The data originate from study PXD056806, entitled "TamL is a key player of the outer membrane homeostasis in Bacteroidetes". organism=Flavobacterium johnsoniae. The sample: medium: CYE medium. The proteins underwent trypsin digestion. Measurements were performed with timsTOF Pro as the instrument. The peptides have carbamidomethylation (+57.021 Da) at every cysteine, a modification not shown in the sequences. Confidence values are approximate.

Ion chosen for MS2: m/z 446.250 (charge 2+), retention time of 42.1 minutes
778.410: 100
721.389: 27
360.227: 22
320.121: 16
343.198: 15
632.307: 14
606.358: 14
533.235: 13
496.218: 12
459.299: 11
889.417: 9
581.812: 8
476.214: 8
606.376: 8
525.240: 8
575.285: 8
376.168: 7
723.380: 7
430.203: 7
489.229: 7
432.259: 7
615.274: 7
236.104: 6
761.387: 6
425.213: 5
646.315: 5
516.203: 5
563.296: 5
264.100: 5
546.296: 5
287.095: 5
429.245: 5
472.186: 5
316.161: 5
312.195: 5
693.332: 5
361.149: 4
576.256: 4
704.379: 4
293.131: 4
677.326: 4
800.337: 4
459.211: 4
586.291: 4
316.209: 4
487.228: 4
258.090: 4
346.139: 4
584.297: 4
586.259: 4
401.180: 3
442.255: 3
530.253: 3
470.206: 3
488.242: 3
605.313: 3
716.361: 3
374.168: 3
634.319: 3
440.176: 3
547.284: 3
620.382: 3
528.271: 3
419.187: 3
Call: IGDFVNVK [99%]
Cleavages seen: 6 of 7
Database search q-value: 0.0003
Source protein: tRNA-2-methylthio-N(6)-dimethylallyladenosine synthase (miaB, A5FIU2)
Taxon: Flavobacterium johnsoniae
Fragment ions: 343.198 = y3-NH3+ | 360.227 = y3+ | 459.299 = y4+ | 476.214 = int DFVN | 606.358 = y5+ | 646.315 = b6+ | 721.389 = y6+ | 761.387 = y7-NH3+ | 778.410 = y7+